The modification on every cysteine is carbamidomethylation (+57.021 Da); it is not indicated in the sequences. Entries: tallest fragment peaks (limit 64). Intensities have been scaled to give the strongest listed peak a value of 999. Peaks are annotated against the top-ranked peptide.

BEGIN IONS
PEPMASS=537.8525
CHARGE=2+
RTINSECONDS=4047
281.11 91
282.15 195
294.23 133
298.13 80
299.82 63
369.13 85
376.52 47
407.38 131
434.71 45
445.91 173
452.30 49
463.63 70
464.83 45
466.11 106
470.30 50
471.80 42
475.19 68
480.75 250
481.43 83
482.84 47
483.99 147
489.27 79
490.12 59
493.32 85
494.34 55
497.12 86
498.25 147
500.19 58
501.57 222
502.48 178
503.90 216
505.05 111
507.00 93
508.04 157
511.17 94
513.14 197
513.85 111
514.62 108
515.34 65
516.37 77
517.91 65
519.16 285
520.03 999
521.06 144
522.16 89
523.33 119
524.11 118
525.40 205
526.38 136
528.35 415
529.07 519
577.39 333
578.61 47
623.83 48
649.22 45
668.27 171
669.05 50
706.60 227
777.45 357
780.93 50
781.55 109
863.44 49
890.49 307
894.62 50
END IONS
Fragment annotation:
294.23,y2 +LR[+6.0201]
407.38,y3 +I
520.03,y4 +I
577.39,y5 +G
706.60,y6 +E
777.45,y7 +A
890.49,y8 +L
445.91,y8 2+
298.13,b3 +ALL
369.13,b4 +A
498.25,b5 +E
668.27,b7 +GI
781.55,b8 +I
894.62,b9 +L
470.30,a5
529.07,parent-H2O 2+
521.06,y4 isotope
Assignment: ALLAEGIILR[+6.0201] 99%
Molecular formula: C43[13C]6H89N13O13
Bonds covered: 8 of 9
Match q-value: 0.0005
Protein: Small ribosomal subunit protein mS23 (Mrps23, Q8VE22)
Residues: 124-133
Protein's organism: Mus musculus
Precursor neutral mass: 1073.690 Da
Residues the ladder does not order: A1-L2

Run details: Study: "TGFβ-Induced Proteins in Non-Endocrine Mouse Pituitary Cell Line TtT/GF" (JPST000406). The sample analysed here came from Mus musculus. The sample: strain: TtT/GF; material: cultured cells; silac mix: vehicle (light) and TGFβ (heavy); fraction: fraction 12. Cleavage enzyme: trypsin. Recorded on LTQ Orbitrap. Expect fragment mass errors of up to 0.5 m/z.